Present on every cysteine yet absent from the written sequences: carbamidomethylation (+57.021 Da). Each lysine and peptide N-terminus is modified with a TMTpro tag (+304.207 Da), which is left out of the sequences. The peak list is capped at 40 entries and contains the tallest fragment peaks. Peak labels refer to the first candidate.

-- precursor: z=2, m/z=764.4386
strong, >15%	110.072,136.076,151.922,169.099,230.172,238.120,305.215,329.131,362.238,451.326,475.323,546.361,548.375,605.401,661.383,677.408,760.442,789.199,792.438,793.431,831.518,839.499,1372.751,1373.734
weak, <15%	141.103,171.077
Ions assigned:
* 451.33 = y1 +K
* 548.38 = y2 +P
* 362.24 = b1 +G
* 475.32 = b2 +L
* 546.36 = b3 +A
* 677.41 = b4 +M
* 792.44 = b5 +D
* 305.22 = tag ion
Leading candidate: GLAMDSTPK
How sure: near certain
Modified residues: only the fixed ones
Molecular formula: C54[13C]14H116N12[15N]4O20S
Mass error: +0.2 ppm
Share of listed intensity explained: 37%
Bonds covered: 7 of 8
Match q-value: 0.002
Source protein: Protein misato homolog 1 (Msto1, Q2YDW2)
Protein's organism: Mus musculus
Order not fixed by the main ion series: S6-T7

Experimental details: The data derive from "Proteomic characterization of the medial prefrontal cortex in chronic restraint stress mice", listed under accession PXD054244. Sample from Mus musculus. Sample details: material: medial prefrontal cortex. The proteins underwent trypsin digestion. Recorded on Orbitrap Fusion Lumos.